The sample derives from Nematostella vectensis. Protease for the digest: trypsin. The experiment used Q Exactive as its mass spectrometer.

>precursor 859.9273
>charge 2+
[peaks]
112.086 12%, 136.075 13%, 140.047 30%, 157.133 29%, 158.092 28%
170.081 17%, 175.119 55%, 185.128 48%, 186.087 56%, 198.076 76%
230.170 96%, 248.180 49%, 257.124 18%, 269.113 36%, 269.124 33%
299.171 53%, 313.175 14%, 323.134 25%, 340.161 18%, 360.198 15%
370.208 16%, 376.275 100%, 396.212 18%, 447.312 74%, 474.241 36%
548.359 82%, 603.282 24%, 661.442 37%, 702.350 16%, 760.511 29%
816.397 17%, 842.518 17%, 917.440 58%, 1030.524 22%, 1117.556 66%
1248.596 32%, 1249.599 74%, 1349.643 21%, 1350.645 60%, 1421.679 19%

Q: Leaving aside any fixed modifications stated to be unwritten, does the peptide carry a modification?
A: No modifications to list.

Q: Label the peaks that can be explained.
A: [(175.119, "y1"), (360.198, "y3"), (474.241, "y4"), (603.282, "y5"), (702.350, "y6"), (816.397, "y7"), (917.440, "y8"), (1030.524, "y9"), (1117.556, "y10"), (1248.596, "y11"), (1349.643, "y12"), (185.128, "b2"), (299.171, "b3"), (370.208, "b4"), (158.092, "y1-NH3"), (157.133, "a2"), (257.124, "internal ANA"), (112.086, "imm(R-NH3)")]

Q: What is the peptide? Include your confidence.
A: IANATMSITNVENANR (confidence 0.99)

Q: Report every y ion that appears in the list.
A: y1, y3, y4, y5, y6, y7, y8, y9, y10, y11 and y12.